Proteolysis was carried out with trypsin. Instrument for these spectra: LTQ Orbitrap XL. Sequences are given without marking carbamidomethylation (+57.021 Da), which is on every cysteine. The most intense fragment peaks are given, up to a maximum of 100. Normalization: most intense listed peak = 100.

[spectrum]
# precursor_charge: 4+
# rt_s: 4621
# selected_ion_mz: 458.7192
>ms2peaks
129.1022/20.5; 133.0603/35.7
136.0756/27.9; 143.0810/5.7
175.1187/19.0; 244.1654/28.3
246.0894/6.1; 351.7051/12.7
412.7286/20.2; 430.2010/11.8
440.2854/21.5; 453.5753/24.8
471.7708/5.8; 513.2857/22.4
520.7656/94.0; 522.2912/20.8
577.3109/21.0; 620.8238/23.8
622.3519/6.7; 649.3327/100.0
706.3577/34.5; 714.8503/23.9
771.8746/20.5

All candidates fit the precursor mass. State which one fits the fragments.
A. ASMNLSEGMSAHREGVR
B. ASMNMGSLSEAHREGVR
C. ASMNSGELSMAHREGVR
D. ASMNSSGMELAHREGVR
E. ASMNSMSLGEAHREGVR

ASMNMGSLSEAHREGVR, labeled B. Matched b and y ions per candidate: 4 for A, 8 for B, 4 for C, 4 for D and 4 for E.

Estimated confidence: 0.99
Peak labels: [(649.3327, "y(12)++"), (520.7656, "y(9)++"), (714.8503, "y(13)++"), (620.8238, "y(11)++"), (577.3109, "y(10)++"), (771.8746, "y(14)++"), (412.7286, "y(7)++"), (175.1187, "y(1)"), (246.0894, "MN internal")]